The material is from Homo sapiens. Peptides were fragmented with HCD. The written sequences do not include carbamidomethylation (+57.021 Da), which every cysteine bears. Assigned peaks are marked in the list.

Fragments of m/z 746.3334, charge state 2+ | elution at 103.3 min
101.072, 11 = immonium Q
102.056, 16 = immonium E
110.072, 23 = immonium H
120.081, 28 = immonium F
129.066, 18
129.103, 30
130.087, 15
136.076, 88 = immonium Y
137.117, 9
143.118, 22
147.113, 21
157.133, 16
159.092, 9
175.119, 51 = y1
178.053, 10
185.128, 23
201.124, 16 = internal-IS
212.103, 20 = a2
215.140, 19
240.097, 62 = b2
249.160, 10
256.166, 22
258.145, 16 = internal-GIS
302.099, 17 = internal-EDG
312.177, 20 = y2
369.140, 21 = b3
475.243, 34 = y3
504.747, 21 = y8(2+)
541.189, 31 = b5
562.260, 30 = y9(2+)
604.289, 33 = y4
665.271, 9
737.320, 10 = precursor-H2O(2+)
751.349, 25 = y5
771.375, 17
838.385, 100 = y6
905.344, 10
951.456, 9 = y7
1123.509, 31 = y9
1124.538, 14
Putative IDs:
  (pyro)-QQEDGISFEYHR | 0.99
Monoisotopic mass: 1490.6426 Da
Mass error: +6.4 ppm
Source protein: Carboxypeptidase E (CPE, P16870)
Residues: 44-55
Species: Homo sapiens
Measured neutral mass: 1490.652 Da